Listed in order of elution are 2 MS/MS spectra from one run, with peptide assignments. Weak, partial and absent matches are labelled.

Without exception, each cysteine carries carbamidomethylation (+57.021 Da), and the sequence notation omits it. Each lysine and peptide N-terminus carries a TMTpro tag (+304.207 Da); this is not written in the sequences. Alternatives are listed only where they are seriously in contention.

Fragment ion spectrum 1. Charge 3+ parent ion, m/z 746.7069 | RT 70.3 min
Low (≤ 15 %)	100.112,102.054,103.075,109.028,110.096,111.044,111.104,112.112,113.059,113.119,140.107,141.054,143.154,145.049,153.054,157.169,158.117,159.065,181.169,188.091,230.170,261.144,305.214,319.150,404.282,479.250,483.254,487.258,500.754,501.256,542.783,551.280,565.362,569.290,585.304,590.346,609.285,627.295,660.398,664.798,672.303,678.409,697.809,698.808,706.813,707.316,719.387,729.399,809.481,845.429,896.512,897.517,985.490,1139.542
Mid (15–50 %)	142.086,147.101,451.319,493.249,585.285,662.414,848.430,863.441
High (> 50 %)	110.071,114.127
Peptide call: unassigned

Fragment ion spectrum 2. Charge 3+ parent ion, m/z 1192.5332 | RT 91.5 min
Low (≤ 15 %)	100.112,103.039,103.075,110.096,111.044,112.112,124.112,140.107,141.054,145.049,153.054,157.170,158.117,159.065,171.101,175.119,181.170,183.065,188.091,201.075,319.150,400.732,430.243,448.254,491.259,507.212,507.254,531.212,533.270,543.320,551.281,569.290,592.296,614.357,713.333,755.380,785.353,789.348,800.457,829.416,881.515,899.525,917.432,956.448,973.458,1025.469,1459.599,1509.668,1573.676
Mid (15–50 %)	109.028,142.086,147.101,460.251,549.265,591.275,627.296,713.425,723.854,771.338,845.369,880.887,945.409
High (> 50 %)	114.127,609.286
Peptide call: THAVSVSETDDY[+79.9663]AEIIDEEDTYTM[+15.9949]PSTR (90%)
Interpreted peaks:
175.12 y1
400.73 b5 2+
460.25 y4
543.32 b2
614.36 b3
713.43 b4
723.85 b11 2+
800.46 b5
845.37 b12 2+
880.89 b13 2+
881.52 b6-H2O
899.53 b6
945.41 b14 2+
1509.67 y13-CH4SO
1573.68 y13

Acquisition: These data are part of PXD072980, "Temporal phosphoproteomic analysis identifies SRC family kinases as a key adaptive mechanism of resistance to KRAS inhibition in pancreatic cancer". Biological source: Homo sapiens. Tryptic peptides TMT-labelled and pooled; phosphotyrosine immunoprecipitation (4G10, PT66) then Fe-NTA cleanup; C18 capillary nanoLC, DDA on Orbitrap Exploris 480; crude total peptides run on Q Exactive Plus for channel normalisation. Recorded for this sample: strain: SW1990; material: pancreatic cancer cells. The digestion used trypsin. Mass spectrometer: Orbitrap Exploris 480. Fragmentation method: HCD.